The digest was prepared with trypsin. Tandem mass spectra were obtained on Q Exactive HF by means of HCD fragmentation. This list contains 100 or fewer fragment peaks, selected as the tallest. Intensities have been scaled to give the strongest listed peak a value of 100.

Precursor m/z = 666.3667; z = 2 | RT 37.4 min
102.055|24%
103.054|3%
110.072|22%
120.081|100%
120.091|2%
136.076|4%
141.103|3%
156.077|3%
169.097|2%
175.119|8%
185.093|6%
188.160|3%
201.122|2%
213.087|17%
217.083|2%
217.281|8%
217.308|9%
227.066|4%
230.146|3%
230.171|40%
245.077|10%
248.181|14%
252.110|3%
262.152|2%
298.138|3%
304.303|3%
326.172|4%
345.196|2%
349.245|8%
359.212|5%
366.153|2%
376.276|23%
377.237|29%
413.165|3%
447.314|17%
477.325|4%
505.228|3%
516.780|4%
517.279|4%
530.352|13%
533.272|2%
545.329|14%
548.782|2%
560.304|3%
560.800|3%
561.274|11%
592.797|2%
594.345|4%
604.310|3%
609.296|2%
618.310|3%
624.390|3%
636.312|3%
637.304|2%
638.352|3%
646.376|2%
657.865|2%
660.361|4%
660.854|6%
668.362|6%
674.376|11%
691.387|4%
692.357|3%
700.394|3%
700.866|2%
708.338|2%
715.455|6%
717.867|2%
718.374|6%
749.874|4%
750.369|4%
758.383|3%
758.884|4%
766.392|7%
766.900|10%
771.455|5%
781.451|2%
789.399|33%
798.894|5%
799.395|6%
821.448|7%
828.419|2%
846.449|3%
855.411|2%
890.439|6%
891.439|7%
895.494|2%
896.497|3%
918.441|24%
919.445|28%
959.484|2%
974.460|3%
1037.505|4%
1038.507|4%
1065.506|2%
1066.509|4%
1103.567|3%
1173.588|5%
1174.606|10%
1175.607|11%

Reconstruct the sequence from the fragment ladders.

Converting the precursor at m/z 666.3667 (2+) to neutral mass gives 1330.719 Da.

Stepping through the y ions from the C-terminus, beginning from water plus a proton (19.018):
y1 376.276: +357.258 = K(+229.16)
y2 477.325: +101.049 = T
y3 624.390: +147.065 = F
y4 771.455: +147.065 = F
From the final y ion to the whole peptide (MH+): 560.27 = residues left unassigned

From a start of one proton (1.007), the b ions read from the N-terminal end:
b1 359.212: +358.205 = E with the terminal +229.16
b3 561.274: +202.062 = a gap that may be A + M, or D + S (this step gives no order)
b4 708.338: +147.064 = F
b5 855.411: +147.073 = F
Last b -> MH+ - H2O (whole peptide): 458.30 = a gap that may be K(+229.16) + T (this step gives no order)

The steps fix (tmt)-E[gap 202.062]FFTK(tmt), where a mass stands for residues that they leave open.

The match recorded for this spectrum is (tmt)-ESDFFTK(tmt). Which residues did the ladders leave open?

- SD: calculated 202.059, observed 202.062
Whole peptide: calculated 1330.717 Da, measured 1330.719.

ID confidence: good, 95%
Annotated peaks:
102.055 E immonium
120.081 F immonium
230.171 intact tag
359.212 b1
376.276 y1
477.325 y2
533.272 a3
561.274 b3
624.390 y3
657.865 prec-17^2
708.338 b4
771.455 y4
855.411 b5